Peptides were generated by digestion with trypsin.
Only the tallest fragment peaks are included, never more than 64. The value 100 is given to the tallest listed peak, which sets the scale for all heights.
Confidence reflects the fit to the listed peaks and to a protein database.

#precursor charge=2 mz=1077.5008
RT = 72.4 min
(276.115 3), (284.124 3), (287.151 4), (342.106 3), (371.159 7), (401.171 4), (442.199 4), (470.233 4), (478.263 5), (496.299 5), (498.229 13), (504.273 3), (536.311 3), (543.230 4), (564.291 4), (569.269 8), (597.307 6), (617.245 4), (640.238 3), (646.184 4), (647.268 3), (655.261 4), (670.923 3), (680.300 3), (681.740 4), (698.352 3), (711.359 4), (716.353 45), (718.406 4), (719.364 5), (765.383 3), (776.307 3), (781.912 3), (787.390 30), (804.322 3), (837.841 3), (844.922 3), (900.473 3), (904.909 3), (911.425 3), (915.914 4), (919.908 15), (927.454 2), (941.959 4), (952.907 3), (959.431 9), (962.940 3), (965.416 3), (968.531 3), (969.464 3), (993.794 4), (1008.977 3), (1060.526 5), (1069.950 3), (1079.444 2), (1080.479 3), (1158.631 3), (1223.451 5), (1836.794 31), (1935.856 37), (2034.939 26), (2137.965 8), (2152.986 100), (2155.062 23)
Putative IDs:
* SGSFYHTC[Carbamidomethyl]GGSLIAPDWVVT: tentative
Precursor neutral mass: 2152.987 Da
Peaks accounted for:
* 498.229 = PDWV internal
* 504.273 = y4+
* 698.352 = y6-H2O+
* 716.353 = y6+
* 787.390 = y7+
* 900.473 = y8+
* 959.431 = b18-H2O++
* 1836.794 = b17+
* 1935.856 = b18+
* 2034.939 = b19+